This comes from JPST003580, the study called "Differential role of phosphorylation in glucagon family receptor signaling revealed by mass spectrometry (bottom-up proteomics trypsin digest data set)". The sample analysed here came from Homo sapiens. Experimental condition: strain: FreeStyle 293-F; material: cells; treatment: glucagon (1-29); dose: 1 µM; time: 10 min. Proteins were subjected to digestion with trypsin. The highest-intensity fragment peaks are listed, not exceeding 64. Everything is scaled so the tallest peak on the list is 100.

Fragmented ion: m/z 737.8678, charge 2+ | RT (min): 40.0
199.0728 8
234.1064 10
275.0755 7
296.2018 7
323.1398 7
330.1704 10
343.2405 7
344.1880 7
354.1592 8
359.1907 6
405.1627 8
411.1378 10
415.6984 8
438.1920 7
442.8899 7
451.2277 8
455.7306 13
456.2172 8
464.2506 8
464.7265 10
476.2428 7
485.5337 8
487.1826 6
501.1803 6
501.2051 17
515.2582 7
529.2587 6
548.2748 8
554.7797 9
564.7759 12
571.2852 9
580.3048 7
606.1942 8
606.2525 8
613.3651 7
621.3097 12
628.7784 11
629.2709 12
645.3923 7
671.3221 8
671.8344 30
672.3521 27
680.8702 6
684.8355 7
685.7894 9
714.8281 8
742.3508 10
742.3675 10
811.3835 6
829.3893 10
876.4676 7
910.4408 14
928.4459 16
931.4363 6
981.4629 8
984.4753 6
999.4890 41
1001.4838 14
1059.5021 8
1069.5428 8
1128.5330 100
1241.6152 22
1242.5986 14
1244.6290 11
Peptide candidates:
  AYHEQLSVAEITN [0.99]
Formula: C64H99N17O23
Monoisotopic mass: 1473.7100 Da
Precursor mass error: +7.5 ppm
Matched intensity: 52%
Backbone bonds with an ion: 9 of 12
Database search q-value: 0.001
Precursor neutral mass: 1473.721 Da
Specificity: one end was not made by the enzyme
Stretches of unproven order: A1-E4
Peak annotations:
y(2) 234.1064
y(4) 476.2428
b(4) 501.2051
b(5) 629.2709
b(6) 742.3508
b(7) 829.3893
b(8) 928.4459
b(8)^2 464.7265
b(9) 999.4890
b(10) 1128.5330
b(10)^2 564.7759
b(11) 1241.6152
b(11)^2 621.3097
b(12)^2 671.8344
y(3)-NH3 330.1704
y(5)-H2O 529.2587
b(3)-H2O 354.1592
b(7)-H2O 811.3835
b(8)-H2O 910.4408
b(8)-H2O^2 455.7306
b(8)-NH3^2 456.2172
b(9)-H2O 981.4629